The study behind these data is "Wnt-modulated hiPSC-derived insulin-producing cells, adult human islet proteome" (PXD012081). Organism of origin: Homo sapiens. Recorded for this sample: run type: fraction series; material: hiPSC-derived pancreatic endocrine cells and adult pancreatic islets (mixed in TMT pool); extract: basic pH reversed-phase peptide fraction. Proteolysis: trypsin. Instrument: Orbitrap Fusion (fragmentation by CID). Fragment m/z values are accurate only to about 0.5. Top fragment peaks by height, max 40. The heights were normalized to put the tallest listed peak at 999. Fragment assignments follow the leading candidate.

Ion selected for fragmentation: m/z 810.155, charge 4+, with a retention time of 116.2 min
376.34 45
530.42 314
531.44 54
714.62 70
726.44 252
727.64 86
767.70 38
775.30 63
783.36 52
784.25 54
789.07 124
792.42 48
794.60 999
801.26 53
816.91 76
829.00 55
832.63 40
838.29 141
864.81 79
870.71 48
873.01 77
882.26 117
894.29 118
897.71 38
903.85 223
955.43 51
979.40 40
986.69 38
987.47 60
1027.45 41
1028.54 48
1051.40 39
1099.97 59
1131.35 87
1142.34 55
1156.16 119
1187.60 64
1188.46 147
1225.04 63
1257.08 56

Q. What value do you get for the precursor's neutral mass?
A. A neutral mass of 3236.591 Da follows from (m/z − 1.00728) × 4.

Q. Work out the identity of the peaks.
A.
ion	m/z
y1	376.34
y3	530.42
y5	726.44
b4	794.60
b7++	714.62
b13++	1131.35
b14++	1188.46
b15+++	838.29
b17+++	903.85
y3 isotope	531.44
y5 isotope	727.64

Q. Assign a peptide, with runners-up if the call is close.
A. (+229.16)-M(+15.99)EQC(+57.02)YLK(+229.16)WDEDEC(+57.02)IHPVPGK(+229.16)
Match confidence: 0.99

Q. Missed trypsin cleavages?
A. Cleavage did not occur after K7; the total is 1.